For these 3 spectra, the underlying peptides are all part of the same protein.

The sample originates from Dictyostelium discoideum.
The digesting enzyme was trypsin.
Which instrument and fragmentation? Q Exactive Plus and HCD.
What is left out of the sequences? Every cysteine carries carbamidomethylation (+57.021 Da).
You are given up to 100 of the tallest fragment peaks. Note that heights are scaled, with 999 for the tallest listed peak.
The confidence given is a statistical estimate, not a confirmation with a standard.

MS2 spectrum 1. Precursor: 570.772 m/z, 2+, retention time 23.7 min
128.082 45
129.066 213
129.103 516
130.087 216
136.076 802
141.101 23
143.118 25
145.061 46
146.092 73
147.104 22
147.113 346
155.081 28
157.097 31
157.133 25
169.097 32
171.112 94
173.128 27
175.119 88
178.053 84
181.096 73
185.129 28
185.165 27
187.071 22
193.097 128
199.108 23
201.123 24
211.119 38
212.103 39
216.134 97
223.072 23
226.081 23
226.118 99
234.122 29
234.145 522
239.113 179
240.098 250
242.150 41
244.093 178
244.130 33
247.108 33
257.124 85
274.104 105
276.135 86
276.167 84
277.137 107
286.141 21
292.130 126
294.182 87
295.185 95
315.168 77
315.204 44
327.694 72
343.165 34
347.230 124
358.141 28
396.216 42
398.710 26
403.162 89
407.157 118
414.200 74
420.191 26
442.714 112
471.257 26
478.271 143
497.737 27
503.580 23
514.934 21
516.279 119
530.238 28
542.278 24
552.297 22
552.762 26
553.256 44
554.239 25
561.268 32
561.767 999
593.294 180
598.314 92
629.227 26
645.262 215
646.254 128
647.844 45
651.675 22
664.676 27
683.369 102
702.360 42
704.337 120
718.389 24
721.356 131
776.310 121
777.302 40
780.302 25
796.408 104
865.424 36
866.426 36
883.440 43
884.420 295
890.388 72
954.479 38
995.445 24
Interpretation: QQYQDMISK [99%]
Fragment ions: y1 147.11, y2 234.15, y3 347.23, y4 478.27, y5 593.29, y6 721.36, y7 884.42, y7^2 442.71, b2 257.12, b3 420.19, y1-H2O 129.10, y1-NH3 130.09, y2-H2O 216.13, y8-NH3 995.45, y8-H2O^2 497.74, b2-H2O 239.11, b2-NH3 240.10, b3-NH3 403.16, b4-H2O 530.24, b5-H2O 645.26, b5-NH3 646.25, b6-H2O 776.31, precursor-H2O^2 561.77, int. IS-CO 173.13, int. IS 201.12, int. QD 244.09, int. QY 292.13, int. YQD 407.16, imm(Y) 136.08

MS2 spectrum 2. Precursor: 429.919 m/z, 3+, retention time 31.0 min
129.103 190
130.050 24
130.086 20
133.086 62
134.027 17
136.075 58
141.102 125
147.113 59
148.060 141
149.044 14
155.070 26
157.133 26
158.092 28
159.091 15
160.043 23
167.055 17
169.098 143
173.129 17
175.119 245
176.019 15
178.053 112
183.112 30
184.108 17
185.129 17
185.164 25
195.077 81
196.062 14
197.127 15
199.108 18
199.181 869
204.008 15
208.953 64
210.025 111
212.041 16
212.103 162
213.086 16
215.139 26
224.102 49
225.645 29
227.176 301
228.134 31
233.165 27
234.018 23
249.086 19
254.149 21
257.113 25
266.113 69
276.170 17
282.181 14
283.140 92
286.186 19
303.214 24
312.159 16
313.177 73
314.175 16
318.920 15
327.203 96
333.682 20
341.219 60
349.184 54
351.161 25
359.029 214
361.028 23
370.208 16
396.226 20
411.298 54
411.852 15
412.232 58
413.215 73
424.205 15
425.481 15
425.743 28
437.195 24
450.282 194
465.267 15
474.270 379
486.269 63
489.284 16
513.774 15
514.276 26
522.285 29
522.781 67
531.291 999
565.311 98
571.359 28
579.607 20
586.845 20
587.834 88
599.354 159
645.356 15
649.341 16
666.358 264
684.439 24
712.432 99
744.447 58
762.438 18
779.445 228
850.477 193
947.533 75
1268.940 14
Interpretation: LINPALTDFKR [99%]
Fragment ions: y1 175.12, y2 303.21, y3 450.28, y3^2 225.65, y4 565.31, y5 666.36, y5^2 333.68, y6 779.45, y7 850.48, y7^2 425.74, y8 947.53, y8^2 474.27, y9^2 531.29, y10^2 587.83, b2 227.18, b3 341.22, y1-NH3 158.09, y2-NH3 286.19, y8-H2O^2 465.27, y9-H2O^2 522.29, y9-NH3^2 522.78, a2 199.18, int. PA-CO 141.10, int. AL-CO 157.13, int. PA 169.10, int. NP-CO 184.11, int. AL 185.13, int. LT-H2O 197.13, int. NP 212.10, int. LT 215.14, int. IN 228.13, int. FK 276.17, int. PAL 282.18, int. NPA 283.14, int. INPA 396.23

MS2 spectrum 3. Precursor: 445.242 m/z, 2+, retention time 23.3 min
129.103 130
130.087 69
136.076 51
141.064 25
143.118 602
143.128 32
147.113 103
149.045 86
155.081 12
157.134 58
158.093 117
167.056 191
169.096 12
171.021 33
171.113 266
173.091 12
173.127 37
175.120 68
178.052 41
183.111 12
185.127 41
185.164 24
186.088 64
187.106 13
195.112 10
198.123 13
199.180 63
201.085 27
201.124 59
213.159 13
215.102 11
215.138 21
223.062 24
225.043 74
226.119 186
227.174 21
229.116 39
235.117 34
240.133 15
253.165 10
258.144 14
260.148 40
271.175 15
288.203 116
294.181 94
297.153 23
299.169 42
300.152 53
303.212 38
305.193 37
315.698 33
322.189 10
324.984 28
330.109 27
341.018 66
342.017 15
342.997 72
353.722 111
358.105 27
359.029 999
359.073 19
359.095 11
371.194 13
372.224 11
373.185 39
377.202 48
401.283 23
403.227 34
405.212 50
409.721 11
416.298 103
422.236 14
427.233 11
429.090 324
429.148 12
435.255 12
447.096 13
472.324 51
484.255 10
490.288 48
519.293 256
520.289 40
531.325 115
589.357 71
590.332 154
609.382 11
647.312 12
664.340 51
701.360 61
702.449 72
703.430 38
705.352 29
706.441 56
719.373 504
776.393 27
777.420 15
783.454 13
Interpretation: AVEAPQFK [99%]
Fragment ions: y1 147.11, y2 294.18, y3 422.24, y4 519.29, y4^2 260.15, y5 590.33, y6 719.37, y7^2 409.72, b2 171.11, b3 300.15, b4 371.19, y1-H2O 129.10, y1-NH3 130.09, y3-NH3 405.21, y6-H2O 701.36, a2 143.12, int. APQ 297.15, int. PQF 373.19

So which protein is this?
ATP synthase peripheral stalk subunit OSCP, mitochondrial (atp5po, Q54RA8).

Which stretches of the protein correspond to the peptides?
AVEAPQFK (37-44), QQYQDMISK (52-60), LINPALTDFKR (168-178).

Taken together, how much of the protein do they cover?
28 of 296 residues; coverage 9%.